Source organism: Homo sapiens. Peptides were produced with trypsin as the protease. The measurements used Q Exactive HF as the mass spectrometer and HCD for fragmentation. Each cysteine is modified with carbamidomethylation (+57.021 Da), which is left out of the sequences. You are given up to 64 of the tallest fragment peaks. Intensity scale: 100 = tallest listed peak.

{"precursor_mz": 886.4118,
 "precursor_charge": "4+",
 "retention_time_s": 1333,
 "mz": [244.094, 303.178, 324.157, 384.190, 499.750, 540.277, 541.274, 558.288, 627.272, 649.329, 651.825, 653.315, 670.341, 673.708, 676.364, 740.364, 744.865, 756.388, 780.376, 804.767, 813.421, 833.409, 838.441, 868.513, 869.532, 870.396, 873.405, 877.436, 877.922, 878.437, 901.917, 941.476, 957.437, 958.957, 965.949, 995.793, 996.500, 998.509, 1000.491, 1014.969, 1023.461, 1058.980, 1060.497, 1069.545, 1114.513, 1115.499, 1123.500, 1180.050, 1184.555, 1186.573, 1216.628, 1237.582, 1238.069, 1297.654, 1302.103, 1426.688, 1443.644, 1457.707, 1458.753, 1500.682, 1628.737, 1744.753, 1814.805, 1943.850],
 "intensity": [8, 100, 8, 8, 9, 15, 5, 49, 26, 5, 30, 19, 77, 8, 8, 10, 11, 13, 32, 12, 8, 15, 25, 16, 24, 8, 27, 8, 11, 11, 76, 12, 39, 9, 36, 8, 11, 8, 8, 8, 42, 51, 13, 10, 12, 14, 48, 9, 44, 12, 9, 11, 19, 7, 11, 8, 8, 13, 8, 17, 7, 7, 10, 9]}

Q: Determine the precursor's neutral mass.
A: Take the m/z, subtract 1.00728, multiply what remains by 4, and you get 3541.618 Da.

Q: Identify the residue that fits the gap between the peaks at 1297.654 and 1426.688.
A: gap=129.034; residue=glutamate (E); residue mass=129.043

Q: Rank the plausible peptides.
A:
1) KEQTAPTGQGADIEADQGGEAADSQREEAIADQR | 0.99

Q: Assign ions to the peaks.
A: int. DQ = 244.094 | y2 = 303.178 | int. PTGQ = 384.190 | b10²⁺ = 499.750 | b5-H2O = 540.277 | b5 = 558.288 | b13²⁺ = 649.329 | y11²⁺ = 651.825 | b15-H2O²⁺ = 740.364 | y13²⁺ = 744.865 | b7 = 756.388 | y14²⁺ = 780.376 | b8 = 813.421 | y16²⁺ = 873.405 | y17²⁺ = 901.917 | b9 = 941.476 | b28³⁺ = 957.437 | y18²⁺ = 965.949 | y29³⁺ = 995.793 | b10 = 998.509 | y19²⁺ = 1023.461 | y20²⁺ = 1058.980 | b11 = 1069.545 | y21-H2O²⁺ = 1114.513 | y21²⁺ = 1123.500 | y22²⁺ = 1180.050 | b12 = 1184.555 | b13 = 1297.654 | b14 = 1426.688

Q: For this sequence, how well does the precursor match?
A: The calculated m/z comes out at 886.4111, for an error of +0.8 ppm.

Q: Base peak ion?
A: What appears at m/z 303.178 is y2, namely the last 2 residues (QR), charge 1+.

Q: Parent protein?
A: Coiled-coil domain-containing protein 8 (CCDC8, Q9H0W5), residues 279 to 312.

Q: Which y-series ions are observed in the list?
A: y2, y11, y13, y14, y16, y17, y18, y19, y20, y21, y22 and y29.